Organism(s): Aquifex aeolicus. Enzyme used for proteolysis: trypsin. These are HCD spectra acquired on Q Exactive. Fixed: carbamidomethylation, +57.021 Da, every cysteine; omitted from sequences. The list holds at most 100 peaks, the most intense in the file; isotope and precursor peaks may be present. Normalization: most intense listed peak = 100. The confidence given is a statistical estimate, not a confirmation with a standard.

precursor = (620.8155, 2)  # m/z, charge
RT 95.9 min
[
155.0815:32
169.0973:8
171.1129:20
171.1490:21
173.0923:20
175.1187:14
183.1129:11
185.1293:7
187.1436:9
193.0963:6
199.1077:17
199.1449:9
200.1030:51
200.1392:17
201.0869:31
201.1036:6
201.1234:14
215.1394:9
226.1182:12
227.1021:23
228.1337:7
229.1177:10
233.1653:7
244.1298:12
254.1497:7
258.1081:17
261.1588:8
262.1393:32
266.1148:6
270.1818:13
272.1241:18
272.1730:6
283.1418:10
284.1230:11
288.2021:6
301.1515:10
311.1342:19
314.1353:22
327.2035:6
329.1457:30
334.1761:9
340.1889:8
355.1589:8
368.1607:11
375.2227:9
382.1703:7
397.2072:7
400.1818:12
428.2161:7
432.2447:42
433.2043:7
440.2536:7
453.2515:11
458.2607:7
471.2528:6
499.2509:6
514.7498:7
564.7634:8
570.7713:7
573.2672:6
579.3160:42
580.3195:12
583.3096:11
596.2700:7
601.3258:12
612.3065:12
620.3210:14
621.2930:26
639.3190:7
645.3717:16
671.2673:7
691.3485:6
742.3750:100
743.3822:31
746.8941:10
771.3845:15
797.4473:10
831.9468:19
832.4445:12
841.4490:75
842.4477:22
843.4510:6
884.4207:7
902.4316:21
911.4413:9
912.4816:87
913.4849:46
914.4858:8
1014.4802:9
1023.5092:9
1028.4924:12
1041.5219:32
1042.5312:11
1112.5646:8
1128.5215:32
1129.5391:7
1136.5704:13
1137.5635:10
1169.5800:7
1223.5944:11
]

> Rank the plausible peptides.
AGAEAVYFGLDK (0.99)

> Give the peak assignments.
171.1129 internal-AV | 173.0923 internal-AE-CO | 200.1030 b3 | 201.0869 internal-AE | 201.1234 internal-LD-CO | 229.1177 internal-LD | 244.1298 y2-H2O | 258.1081 internal-GAE | 262.1393 y2 | 272.1241 internal-AEA | 301.1515 a4 | 311.1342 b4-H2O | 329.1457 b4 | 334.1761 internal-AVY | 368.1607 internal-YFG | 375.2227 y3 | 382.1703 b5-H2O | 400.1818 b5 | 432.2447 y4 | 433.2043 internal-FGLD | 471.2528 a6 | 499.2509 b6 | 579.3160 y5 | 580.3195 y5 M+1 | 612.3065 precursor-NH3²⁺ | 742.3750 y6 | 743.3822 y6 M+1 | 841.4490 y7 | 842.4477 y7 M+1 | 843.4510 y7 M+2 | 912.4816 y8 | 913.4849 y8 M+1 | 914.4858 y8 M+2 | 1023.5092 y9-H2O | 1041.5219 y9 | 1042.5312 y9 M+1 | 1112.5646 y10 | 1169.5800 y11

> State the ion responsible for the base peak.
The ion y6 accounts for m/z 742.3750: the last 6 residues (YFGLDK), charge 1+.

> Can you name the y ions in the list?
y2, y3, y4, y5, y6, y7, y8, y9, y10 and y11.